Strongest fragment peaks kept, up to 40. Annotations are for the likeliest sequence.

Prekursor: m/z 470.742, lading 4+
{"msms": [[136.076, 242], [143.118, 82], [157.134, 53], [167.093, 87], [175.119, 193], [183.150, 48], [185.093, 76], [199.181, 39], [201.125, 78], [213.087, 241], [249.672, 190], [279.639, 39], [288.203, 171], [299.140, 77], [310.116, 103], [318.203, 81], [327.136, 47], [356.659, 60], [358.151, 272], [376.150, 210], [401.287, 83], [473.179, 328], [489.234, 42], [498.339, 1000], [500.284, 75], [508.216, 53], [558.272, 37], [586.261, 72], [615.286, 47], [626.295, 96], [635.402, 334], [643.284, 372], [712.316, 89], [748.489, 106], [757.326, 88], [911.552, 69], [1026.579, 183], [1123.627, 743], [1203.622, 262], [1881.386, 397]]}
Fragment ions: 136.076 [Y immonium]; 175.119 [y1]; 185.093 [PD-CO internal]; 213.087 [PD internal]; 249.672 [y4^2]; 288.203 [y2]; 310.116 [H(+57.02)D internal]; 318.203 [y5^2]; 358.151 [b2]; 376.150 [PDY internal]; 401.287 [y3]; 473.179 [b3]; 489.234 [PDYL internal]; 498.339 [y4]; 586.261 [b4]; 615.286 [a5]; 626.295 [PDYLH internal]; 635.402 [y5]; 643.284 [b5]; 748.489 [y6]; 757.326 [b6]; 911.552 [y7]; 1026.579 [y8]; 1123.627 [y9]
Proposed sequence: YH(+57.02)DLGNPDYLHPLLR
Estimated confidence: 0.45
Not ruled out: (+57.02)-YHDLGNPDYLHPLLR (confidence 0.25)
Observed mass: 1878.939 Da

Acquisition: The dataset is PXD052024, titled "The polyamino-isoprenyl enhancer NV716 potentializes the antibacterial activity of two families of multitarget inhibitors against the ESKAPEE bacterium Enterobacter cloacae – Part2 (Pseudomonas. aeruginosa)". The sample under study is from Pseudomonas aeruginosa BWHPSA046. The sample: strain: PAO1; material: total cell lysate; extract: streptavidin enrichment of desthiobiotin-clicked proteins. Protease used: trypsin. Tandem mass spectra were obtained on Q Exactive Plus. Note that fragments of known charge are reported as if singly charged.